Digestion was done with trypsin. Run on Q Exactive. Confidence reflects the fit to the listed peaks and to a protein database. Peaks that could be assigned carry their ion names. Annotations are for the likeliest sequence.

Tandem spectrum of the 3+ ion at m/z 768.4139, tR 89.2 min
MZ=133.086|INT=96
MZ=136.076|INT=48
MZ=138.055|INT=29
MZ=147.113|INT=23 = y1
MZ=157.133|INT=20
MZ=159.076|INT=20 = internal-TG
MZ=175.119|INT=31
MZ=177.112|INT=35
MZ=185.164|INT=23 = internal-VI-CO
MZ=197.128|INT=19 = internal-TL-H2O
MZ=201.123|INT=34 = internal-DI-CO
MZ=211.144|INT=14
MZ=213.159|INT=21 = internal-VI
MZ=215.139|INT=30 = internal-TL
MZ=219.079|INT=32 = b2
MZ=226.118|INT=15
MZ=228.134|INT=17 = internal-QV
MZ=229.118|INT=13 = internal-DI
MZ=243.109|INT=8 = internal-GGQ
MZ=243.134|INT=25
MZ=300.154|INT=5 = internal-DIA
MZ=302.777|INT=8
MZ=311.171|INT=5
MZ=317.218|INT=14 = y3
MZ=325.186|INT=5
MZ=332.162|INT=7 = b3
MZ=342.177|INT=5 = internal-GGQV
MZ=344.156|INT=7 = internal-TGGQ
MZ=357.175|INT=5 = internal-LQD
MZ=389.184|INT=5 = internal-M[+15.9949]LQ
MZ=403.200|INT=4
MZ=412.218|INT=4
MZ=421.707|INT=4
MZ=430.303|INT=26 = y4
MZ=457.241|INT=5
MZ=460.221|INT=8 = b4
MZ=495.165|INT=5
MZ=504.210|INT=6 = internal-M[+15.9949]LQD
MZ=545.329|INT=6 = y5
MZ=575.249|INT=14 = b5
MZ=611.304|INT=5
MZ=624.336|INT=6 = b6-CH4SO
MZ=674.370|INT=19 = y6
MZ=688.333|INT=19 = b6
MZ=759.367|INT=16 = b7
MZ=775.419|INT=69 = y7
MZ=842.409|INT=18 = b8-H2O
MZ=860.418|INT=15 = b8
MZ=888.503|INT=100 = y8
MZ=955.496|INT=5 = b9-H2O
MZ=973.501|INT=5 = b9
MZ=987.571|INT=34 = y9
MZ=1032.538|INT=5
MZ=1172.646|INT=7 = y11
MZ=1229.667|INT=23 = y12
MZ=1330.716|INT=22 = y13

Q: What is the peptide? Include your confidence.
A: AM[+15.9949]LQDIATLTGGQVITEDLGIK - 99%

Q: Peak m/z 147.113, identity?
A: m/z 147.113 is y1: the last residue (K), charge 1+.

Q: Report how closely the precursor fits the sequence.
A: Referenced to the computed m/z of 768.4103, the error is +4.7 ppm.

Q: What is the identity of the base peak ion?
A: The peak at m/z 888.503 is the ion y8, which here means the last 8 residues (ITEDLGIK), charge 1+.

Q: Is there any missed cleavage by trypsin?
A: Zero missed sites.